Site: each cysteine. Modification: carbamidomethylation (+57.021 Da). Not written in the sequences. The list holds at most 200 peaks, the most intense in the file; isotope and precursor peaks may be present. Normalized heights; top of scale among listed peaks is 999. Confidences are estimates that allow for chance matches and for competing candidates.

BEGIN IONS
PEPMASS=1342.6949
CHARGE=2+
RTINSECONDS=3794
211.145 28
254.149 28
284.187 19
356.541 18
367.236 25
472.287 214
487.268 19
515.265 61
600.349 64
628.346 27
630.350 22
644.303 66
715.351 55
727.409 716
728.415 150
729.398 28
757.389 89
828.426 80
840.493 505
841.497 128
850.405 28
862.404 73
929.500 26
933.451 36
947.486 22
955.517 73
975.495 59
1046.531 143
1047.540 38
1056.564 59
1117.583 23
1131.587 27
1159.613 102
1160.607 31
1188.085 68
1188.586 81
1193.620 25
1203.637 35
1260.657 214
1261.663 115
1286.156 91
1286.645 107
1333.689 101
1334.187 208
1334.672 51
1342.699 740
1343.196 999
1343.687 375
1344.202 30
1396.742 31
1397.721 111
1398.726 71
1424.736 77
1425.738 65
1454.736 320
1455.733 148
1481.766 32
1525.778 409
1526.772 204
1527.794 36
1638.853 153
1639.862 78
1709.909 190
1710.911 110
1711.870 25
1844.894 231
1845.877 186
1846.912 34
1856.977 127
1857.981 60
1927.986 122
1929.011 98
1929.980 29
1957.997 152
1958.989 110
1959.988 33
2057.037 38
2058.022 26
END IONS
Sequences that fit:
#1 LPVGGGFEAFAIAGHGFTDIPGTPSIR [99%]
Theoretical neutral mass: 2683.3758 Da
Precursor error: -0.2 ppm
Matched intensity: 90%
Bond coverage: 20 of 26
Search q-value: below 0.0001
Measured neutral mass: 2683.375 Da
Matched peaks:
mz,ion
1343.196,prec^2+ isotope
1342.699,prec^2+
727.409,y7
840.493,y8
1525.778,y15
1343.687,prec^2+ 2nd isotope
1454.736,y14
1844.894,b19
472.287,y4
1260.657,y12
1334.187,prec-17^2+
1526.772,y15 isotope
1709.909,y17
1638.853,y16
1957.997,b20
728.415,y7 isotope
1455.733,y14 isotope
1046.531,b11
841.497,y8 isotope
1856.977,y18
1927.986,y19
1261.663,y12 isotope
1397.721,y13
1958.989,b20 isotope
1710.911,y17 isotope
1159.613,b12
1333.689,prec-18^2+
1286.156,y26^2+
757.389,b8
1188.586,y24^2+ isotope
828.426,b9
1639.862,y16 isotope
1424.736,b15
955.517,y9
1398.726,y13 isotope
1188.085,y24^2+
1425.738,b15 isotope
600.349,a7
515.265,int. PVGGGF
1857.981,y18 isotope
1056.564,y10
975.495,b10
1047.540,b11 isotope
2057.037,y20
1203.637,y11
1959.988,b20 2nd isotope
1481.766,b16
1160.607,b12 isotope
1396.742,a15
1929.980,a20
211.145,b2
729.398,a8
254.149,int. PVG
628.346,b7
1711.870,b18-18
367.236,b4
630.350,y6

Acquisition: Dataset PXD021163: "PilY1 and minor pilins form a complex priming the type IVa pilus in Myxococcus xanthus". Material from Myxococcus xanthus DK 1622 was analysed. Conditions of this sample: strain: DK1622 derivative. The digesting enzyme was trypsin. Note that the instrument was Q Exactive.